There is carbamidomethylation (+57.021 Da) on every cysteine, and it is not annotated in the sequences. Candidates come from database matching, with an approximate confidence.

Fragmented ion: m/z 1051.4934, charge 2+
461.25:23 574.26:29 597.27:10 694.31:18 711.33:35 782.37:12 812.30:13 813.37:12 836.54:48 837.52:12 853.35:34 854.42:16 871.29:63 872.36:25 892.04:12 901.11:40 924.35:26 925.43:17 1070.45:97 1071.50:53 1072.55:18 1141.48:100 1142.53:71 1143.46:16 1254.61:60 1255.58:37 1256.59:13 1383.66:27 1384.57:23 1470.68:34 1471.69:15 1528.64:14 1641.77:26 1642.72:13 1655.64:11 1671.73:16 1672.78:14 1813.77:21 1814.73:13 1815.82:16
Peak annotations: 461.25 y5 | 574.26 y6 +L | 711.33 y7 +H | 871.29 y8 +C | 1070.45 y10 +AQ | 1141.48 y11 +A | 1254.61 y12 +L | 1383.66 y13 +E | 1470.68 y14 +S | 1671.73 y16 +SN | 836.54 y16++ | 901.11 y17++ +E | 1528.64 b14 | 1641.77 b15 +L | 1813.77 b17 +GD | 694.31 y7-NH3 | 853.35 y8-H2O | 892.04 y17-H2O++ | 854.42 y8-H2O iso1 | 872.36 y8 iso1 | 1071.50 y10 iso1 | 1142.53 y11 iso1 | 1255.58 y12 iso1 | 1384.57 y13 iso1 | 1471.69 y14 iso1 | 1642.72 b15 iso1 | 1672.78 y16 iso1 | 1814.73 b17 iso1
First choice: TTVESNSELAAQCHLGDAAK
Conf.: near certain, 99%
Chemical formula: C85H140N26O34S
Calculated monoisotopic mass: 2100.9746 Da
Precursor error: -1.1 ppm
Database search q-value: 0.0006
Protein match: Uncharacterized protein (Bd0161, Q6MRC7)
Taxon: Bdellovibrio bacteriovorus
Order not fixed by the main ion series: T1-V3, S5-N6, A11-Q12, G16-D17, A18-K20

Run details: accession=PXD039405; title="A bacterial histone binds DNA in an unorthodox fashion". Recorded for this sample: organism: Bdellovibrio bacteriovorus; material: cells; extract: sucrose gradient top fraction (soluble cytosolic proteins); method: LTQ Orbitrap Velos, CID, 120 min stepped gradient. Enzymatic digestion was performed using trypsin. Fragmentation used: CID. Fragment tolerance: 0.5 m/z.